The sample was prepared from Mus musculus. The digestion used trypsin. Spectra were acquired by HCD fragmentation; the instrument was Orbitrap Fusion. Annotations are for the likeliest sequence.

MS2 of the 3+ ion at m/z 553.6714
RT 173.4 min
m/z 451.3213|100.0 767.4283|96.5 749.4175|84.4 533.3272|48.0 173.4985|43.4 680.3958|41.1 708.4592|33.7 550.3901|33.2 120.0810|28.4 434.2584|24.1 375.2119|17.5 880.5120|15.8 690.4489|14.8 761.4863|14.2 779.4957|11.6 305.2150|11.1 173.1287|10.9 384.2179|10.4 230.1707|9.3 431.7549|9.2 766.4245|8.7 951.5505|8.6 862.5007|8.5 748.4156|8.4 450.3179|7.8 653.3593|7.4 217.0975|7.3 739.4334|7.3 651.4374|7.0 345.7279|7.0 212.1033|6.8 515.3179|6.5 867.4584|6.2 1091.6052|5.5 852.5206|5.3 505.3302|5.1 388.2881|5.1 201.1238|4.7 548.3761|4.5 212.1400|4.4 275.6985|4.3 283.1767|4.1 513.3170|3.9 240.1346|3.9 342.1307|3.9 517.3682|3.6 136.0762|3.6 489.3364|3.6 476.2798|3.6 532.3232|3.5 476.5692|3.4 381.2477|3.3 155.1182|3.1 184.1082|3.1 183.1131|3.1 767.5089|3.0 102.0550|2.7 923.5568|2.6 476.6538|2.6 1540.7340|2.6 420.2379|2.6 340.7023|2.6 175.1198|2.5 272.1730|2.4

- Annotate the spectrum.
  immonium E = 102.0550, immonium F = 120.0810, internal SI-CO = 173.1287, internal SI-H2O = 183.1131, internal SI = 201.1238, y2++ = 275.6985, tag ion = 305.2150, y4-H2O++ = 345.7279, y5-H2O++ = 381.2477, b1 = 434.2584, y1 = 451.3213, a2 = 505.3302, b2-H2O = 515.3179, b2 = 533.3272, y2 = 550.3901, y3 = 651.4374, b3 = 680.3958, y4-H2O = 690.4489, y4 = 708.4592, a4 = 739.4334, b4-H2O = 749.4175, y5-H2O = 761.4863, b4 = 767.4283, y5 = 779.4957, a5 = 852.5206, b5-H2O = 862.5007, b5 = 880.5120, a6 = 923.5568, b6 = 951.5505, b8-H2O = 1091.6052

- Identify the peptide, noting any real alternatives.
    [+304.2071]-EVFSIAGTVK[+304.2071] (99%)

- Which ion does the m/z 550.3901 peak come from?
  That peak, m/z 550.3901, is y2: the last 2 residues (VK), charge 1+.

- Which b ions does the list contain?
  b1, b2, b3, b4, b5 and b6.

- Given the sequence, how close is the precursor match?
  Against the calculated m/z of 553.6706, the error is +1.4 ppm.